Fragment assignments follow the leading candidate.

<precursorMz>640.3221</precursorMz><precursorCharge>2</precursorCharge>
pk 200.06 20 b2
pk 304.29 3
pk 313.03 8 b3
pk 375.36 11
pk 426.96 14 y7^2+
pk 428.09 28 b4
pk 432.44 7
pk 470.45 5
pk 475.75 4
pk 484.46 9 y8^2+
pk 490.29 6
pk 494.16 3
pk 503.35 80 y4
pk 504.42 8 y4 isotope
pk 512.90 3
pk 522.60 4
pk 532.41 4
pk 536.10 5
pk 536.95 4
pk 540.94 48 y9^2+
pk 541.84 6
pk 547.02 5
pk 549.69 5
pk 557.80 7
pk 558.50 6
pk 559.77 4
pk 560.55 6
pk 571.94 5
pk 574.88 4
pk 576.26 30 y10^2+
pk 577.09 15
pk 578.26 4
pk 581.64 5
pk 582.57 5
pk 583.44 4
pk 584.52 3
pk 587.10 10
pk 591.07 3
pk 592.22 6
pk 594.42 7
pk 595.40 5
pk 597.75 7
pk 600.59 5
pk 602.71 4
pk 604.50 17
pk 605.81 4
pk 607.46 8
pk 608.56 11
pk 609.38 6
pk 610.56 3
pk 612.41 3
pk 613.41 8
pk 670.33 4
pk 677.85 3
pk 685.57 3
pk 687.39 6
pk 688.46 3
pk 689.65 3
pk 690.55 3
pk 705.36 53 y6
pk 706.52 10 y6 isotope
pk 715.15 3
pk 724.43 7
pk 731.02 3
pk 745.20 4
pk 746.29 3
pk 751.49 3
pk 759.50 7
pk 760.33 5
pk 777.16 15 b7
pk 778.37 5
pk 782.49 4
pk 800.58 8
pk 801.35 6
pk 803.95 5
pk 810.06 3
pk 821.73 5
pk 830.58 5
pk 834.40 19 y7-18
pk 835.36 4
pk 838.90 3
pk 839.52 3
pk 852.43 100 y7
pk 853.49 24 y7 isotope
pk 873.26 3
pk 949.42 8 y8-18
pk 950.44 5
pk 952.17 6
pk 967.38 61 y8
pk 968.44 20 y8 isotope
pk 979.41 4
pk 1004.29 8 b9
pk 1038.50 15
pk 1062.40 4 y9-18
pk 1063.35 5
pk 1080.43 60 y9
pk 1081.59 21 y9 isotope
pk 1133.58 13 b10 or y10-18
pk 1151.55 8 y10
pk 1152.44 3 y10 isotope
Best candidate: (+57.02)-AALDFSDAREK, medium

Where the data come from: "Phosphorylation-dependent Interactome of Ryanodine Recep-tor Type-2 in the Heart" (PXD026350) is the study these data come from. Sample organism: Mus musculus. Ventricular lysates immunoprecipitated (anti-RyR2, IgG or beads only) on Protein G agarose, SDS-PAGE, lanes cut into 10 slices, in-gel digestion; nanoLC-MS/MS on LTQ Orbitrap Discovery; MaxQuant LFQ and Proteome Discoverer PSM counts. Recorded for this sample: material: heart ventricle lysate. The proteins had been digested by trypsin. Spectra were acquired by CID fragmentation; the instrument was LTQ Orbitrap Discovery. Fragment masses are of low resolution, good to about 0.5 m/z.